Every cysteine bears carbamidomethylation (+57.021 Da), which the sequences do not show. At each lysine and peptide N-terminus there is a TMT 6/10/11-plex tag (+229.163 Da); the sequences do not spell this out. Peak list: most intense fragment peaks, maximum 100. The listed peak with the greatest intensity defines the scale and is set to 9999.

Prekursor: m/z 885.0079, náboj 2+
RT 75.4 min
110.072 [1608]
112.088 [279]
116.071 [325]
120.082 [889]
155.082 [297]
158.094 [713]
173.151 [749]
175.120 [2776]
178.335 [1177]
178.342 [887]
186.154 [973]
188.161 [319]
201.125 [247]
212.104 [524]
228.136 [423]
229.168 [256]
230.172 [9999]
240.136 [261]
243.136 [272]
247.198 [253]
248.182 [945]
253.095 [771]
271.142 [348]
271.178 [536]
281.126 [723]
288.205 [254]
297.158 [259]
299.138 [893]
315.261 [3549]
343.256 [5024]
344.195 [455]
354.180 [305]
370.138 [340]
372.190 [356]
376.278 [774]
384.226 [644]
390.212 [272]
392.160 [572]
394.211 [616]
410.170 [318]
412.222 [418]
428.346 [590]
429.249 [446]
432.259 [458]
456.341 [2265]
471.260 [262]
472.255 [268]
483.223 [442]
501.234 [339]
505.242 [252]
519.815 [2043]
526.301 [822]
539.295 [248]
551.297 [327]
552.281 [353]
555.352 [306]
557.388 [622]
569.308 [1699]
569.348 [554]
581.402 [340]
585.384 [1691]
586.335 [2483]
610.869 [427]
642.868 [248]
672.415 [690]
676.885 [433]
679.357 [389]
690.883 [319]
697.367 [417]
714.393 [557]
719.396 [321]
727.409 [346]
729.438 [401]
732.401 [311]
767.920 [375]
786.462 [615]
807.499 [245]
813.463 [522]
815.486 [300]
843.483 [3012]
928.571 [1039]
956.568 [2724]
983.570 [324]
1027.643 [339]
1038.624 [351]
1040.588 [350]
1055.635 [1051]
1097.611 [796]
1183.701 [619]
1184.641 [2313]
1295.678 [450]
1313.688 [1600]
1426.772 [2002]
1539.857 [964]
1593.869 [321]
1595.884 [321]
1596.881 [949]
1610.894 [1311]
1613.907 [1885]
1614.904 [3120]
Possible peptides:
* LLESGGGLVQPGGSLR - 0.99
Formula: C74[13C]4H134N21[15N]O24
Precursor error: -1.9 ppm
Matched intensity: 62%
Protein match: Ig-like domain-containing protein (AABR07065782.1, F1LWD0)
Position in protein: 4-19
Organism: Rattus norvegicus
Interpreted peaks:
y1 175.120
y2 288.205
y4 432.259
y6 586.335
y7 714.393
y8 813.463
y10 983.570
y11 1040.588
y12 1097.611
y13 1184.641
y14 1313.688
y15 1426.772
b1 343.256
b2 456.341
b3 585.384
b4 672.415
b5 729.438
b6 786.462
b7 843.483
b8 956.568
b9 1055.635
b10 1183.701
y1-NH3 158.094
y2-NH3 271.178
y5-NH3 472.255
y6-NH3 569.308
y7-NH3 697.367
y14-H2O 1295.678
a1 315.261
a2 428.346
a3 557.388
a7 815.486
a8 928.571
a9 1027.643
PG internal 155.082
SL internal 201.125
PGG internal 212.104
VQ internal 228.136
LE internal 243.136
PGGS internal 299.138
PGGSL internal 412.222
immonium R-NH3 112.088
intact tag 230.172

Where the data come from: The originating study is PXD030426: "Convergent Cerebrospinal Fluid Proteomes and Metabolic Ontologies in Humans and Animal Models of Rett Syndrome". Organisms in this study: Homo sapiens and Rattus norvegicus. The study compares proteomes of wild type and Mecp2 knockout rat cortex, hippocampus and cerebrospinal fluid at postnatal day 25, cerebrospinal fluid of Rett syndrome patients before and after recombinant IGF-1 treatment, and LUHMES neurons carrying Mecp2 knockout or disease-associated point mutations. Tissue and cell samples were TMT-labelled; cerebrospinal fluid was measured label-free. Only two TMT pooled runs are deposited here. Digest: trypsin. The spectra come from Orbitrap Fusion Lumos, and fragmentation was by HCD.